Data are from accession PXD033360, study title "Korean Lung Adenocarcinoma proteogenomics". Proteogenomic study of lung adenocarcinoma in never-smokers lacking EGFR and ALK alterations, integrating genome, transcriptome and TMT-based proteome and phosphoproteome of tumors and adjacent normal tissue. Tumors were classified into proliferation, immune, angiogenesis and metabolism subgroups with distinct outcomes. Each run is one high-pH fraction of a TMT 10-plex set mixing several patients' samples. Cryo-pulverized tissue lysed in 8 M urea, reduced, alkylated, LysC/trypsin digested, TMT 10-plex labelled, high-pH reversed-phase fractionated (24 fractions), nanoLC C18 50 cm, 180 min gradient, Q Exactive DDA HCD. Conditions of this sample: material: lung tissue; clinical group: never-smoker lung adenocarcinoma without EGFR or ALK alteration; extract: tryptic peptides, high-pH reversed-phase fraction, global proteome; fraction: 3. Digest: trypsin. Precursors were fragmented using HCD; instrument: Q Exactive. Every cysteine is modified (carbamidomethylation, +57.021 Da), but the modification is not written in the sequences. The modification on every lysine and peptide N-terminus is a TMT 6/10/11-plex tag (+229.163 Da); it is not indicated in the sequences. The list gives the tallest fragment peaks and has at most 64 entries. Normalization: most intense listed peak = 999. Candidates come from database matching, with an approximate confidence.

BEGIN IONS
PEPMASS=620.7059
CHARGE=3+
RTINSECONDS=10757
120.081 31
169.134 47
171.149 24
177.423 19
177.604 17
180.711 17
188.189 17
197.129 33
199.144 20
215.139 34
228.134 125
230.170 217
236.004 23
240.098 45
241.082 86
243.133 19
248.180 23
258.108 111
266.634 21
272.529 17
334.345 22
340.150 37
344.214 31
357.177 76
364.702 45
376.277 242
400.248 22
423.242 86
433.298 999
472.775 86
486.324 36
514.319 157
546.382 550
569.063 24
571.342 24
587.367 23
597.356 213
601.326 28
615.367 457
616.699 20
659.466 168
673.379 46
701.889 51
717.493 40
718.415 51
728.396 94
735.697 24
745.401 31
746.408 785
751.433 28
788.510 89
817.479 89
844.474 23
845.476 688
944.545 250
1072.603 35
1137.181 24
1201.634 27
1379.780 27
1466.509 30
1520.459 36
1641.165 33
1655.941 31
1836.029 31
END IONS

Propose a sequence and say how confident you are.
{"NGLTMVVQELLGK": "99%"}

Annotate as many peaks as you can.
171.149: internal-VV-CO | 197.129: internal-LT-H2O | 199.144: internal-VV | 215.139: internal-LT | 228.134: internal-VQ | 230.170: whole tag | 240.098: internal-QE-H2O | 243.133: internal-EL | 258.108: internal-QE | 344.214: b1+ | 357.177: internal-VQE | 376.277: y1+ | 433.298: y2+ | 486.324: a3+ | 514.319: b3+ | 546.382: y3+ | 597.356: b4-H2O+ | 615.367: b4+ | 659.466: y4+ | 718.415: a5+ | 728.396: b5-H2O+ | 746.408: b5+ | 788.510: y5+ | 817.479: a6+ | 845.476: b6+ | 944.545: b7+ | 1072.603: b8+

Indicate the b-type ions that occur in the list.
b1, b3, b4, b5, b6, b7 and b8.

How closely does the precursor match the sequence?
The computed m/z is 620.7058; the error is therefore +0.1 ppm.

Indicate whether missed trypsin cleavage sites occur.
The peptide contains none.